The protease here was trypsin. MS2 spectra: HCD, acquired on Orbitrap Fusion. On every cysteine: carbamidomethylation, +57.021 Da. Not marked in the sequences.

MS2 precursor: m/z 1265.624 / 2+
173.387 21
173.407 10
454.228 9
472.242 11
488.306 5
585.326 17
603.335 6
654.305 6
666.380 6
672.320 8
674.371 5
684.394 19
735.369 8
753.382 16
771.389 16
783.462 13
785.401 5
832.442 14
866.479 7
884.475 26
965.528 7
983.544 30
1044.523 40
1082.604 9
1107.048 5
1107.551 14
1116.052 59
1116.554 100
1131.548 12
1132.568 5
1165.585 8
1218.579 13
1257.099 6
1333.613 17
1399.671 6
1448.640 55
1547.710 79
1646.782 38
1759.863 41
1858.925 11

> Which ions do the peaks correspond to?
y(4) = 488.306, y(5) +D = 603.335, y(6) +A = 674.371, y(8) +GT = 832.442, y(10) +PD = 1044.523, y(11) +S = 1131.548, y(12) +S = 1218.579, y(13) +D = 1333.613, y(14) +D = 1448.640, y(15) +V = 1547.710, y(16) +V = 1646.782, y(17) +L = 1759.863, y(18) +V = 1858.925, y(22)++ = 1116.052, y(23)++ +V = 1165.585, b(7) = 672.320, b(8) +V = 771.389, b(9) +L = 884.475, b(10) +V = 983.544, b(11) +V = 1082.604, y(5)-H2O = 585.326, y(22)-H2O++ = 1107.048, b(7)-H2O = 654.305, b(8)-H2O = 753.382, b(10)-H2O = 965.528, precursor-NH3++ = 1257.099, int. PSSTV = 472.242, y(22)++ 13C = 1116.554

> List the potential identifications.
1. EAVPSSTVLVVDDSSPDGTADLVEK (prob. 99%)

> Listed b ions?
b7, b8, b9, b10 and b11.